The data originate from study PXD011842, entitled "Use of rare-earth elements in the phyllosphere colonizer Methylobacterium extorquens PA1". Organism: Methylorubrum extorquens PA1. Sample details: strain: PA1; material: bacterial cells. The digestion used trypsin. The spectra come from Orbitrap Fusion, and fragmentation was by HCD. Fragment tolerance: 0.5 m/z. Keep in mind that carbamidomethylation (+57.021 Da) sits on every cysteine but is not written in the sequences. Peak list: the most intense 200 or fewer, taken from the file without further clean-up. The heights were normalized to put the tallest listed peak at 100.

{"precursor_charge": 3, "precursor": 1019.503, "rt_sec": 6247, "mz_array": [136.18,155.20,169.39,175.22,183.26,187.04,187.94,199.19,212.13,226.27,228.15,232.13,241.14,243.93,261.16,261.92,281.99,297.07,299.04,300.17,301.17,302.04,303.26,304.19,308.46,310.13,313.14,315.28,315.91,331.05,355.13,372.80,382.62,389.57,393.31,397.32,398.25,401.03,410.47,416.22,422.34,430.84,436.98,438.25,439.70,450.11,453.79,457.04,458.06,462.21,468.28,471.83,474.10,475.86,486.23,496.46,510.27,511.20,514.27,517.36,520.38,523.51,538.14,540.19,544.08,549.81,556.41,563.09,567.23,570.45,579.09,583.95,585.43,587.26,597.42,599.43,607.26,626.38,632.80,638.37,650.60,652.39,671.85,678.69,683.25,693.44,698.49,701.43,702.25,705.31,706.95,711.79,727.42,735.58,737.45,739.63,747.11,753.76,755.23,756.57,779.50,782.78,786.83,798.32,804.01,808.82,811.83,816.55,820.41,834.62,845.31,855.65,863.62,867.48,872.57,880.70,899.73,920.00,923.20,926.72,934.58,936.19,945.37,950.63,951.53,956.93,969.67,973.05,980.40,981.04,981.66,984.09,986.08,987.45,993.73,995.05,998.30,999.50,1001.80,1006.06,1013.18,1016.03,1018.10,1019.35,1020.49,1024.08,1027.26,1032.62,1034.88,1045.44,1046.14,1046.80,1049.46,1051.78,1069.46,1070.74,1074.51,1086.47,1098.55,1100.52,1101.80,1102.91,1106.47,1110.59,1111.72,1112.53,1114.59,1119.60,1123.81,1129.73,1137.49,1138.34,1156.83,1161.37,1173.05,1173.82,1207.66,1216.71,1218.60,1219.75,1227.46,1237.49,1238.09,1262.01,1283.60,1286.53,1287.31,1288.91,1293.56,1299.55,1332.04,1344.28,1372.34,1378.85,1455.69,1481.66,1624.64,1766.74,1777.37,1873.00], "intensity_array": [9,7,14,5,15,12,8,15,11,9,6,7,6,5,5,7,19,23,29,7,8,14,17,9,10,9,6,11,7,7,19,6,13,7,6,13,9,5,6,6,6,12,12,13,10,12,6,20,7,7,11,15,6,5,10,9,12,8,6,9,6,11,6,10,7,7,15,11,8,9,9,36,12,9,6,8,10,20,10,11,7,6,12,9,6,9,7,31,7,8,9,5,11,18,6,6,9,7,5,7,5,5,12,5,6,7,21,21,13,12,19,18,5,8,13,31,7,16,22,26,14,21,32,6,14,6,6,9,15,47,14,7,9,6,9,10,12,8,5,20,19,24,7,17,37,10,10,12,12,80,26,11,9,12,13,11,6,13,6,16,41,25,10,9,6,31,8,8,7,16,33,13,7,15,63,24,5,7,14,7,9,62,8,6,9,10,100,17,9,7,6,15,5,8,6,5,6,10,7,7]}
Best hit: GEQGLVEAAIEAEAQAFEAGLRDPETQAR [0.99]
Monoisotopic mass: 3055.4847 Da; Share of listed intensity explained: 22%; From protein: Enoyl-CoA hydratase/isomerase family protein (KEC54_20365, A0AAX3WB67); Organism: Methylorubrum extorquens; Order taken from the database: G1-E2, G4-V6, Q15-R22, E25-A28
Matched peaks: y19^2+ (1045.44); y22^2+ (1173.05); y23^2+ (1237.49); y20^2+ (1101.80); y21^2+ (1137.49); y17^2+ (945.37); y16^2+ (880.70); y6 (701.43); b22-18^2+ or b22-17^2+ (1112.53); y7 (816.55); b4-17 (355.13); y15^2+ (845.31); b9 (855.65); y18^2+ (980.40); b2 (187.04); b5-17 (468.28); b3 (315.28); b24^2+ (1227.46); y6 isotope (702.25); b10-18 (950.63); y1 (175.22)